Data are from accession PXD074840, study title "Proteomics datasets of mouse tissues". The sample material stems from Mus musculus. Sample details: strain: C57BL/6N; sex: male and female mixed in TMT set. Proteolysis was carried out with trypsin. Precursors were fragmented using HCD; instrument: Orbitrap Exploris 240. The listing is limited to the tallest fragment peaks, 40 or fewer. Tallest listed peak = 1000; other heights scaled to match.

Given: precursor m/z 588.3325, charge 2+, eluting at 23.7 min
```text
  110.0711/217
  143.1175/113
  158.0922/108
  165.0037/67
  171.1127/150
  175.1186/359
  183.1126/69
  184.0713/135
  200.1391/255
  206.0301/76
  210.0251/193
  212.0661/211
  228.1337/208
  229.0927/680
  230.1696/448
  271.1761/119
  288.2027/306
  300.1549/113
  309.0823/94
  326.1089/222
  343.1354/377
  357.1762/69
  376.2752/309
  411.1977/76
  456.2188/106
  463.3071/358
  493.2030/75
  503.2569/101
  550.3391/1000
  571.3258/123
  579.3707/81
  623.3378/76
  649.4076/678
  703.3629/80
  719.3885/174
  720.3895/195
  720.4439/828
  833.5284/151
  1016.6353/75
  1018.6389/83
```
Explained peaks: internal-AV-CO at 143.1175 | internal-AV at 171.1127 | internal-NL-CO at 200.1391 | b2-NH3 at 212.0661 | internal-NL at 228.1337 | b2 at 229.0927 | cleaved tag at 230.1696 | b3-NH3 at 326.1089 | b3 at 343.1354 | y1 at 376.2752 | b4 at 456.2188 | y2 at 463.3071 | y3 at 550.3391 | y4 at 649.4076 | y5 at 720.4439 | y6 at 833.5284
Sequences that fit:
  NNNLAVSSK[TMT6plex]	0.99
Formula: C46[13C]4H87N14[15N]O17 | Calculated mass: 1174.6509 Da | Error: -0.4 ppm | Share of listed intensity explained: 67% | Cleavages seen: 7 of 8 | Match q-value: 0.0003 | Protein match: V-type proton ATPase subunit C 1 (Atp6v1c1, Q9Z1G3) | Protein's organism: Mus musculus